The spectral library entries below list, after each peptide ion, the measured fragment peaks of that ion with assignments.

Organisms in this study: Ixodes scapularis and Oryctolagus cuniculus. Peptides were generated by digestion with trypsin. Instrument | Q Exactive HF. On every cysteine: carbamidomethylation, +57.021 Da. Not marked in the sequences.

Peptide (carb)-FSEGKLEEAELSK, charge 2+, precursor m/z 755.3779
110.07	14
120.08	52 <immonium F>
122.08	75
129.10	100 <y_1-H2O>
130.09	28 <y_1-NH3>
136.08	12
147.11	39 <y_1>
163.09	28 <a_1>
186.12	30 <internal GK>
187.07	12 <internal EG>
191.08	24 <b_1>
199.07	11
201.12	12 <internal LS>
216.10	8
216.14	20 <y_2-H2O>
217.10	9
226.12	11
234.15	69 <y_2>
235.11	13
260.10	16 <b_2-H2O>
274.10	9 <internal SEG>
278.12	13 <b_2>
312.13	8
315.13	9
323.21	22
346.14	8
347.23	41 <y_3>
369.15	27
372.23	23
387.17	17
389.15	9 <b_3-H2O>
400.22	13
421.17	8
447.23	8
476.28	11 <y_4>
500.25	10
547.31	23 <y_5>
552.31	18 <y_10²⁺>
610.30	10
611.30	11
660.34	23 <y_12²⁺>
676.35	22
688.34	9 <b_6-NH3>
694.43	54
724.87	10
733.88	63
738.36	11
739.36	12
746.87	28 <precursor-NH3²⁺>
773.38	8
787.39	8 <y_7-H2O>
805.40	42 <y_7>
880.51	14
918.48	69 <y_8>
965.49	8
966.49	18
973.46	11
1009.56	8
1046.58	11 <y_9>
1079.58	15
1103.60	36 <y_10>
1120.53	9
1232.65	8 <y_11>
1233.62	10
Posterior probability: 0.90